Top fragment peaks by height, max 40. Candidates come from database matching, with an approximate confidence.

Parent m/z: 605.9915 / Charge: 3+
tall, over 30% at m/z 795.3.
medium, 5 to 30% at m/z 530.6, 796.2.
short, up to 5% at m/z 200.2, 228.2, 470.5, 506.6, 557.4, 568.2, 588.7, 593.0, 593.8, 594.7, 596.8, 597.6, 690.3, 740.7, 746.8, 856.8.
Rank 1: NLPIEDVDVPVVGGHAGK (confidence 60%)
Observed mass: 1814.953 Da
Labelled peaks:
200.2	a2
228.2	b2
530.6	y16³⁺
596.8	b11²⁺
795.3	y16²⁺

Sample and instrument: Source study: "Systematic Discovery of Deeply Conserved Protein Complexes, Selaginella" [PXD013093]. The sample originates from Selaginella moellendorffii. The sample: run type: fraction series; material: green tissue; extract: native protein extract, size exclusion chromatography; fraction: SEC fraction 20. Digestion was done with trypsin. Data acquired on Orbitrap Fusion Lumos. Fragments were measured at unit resolution, so match them within 0.5 m/z.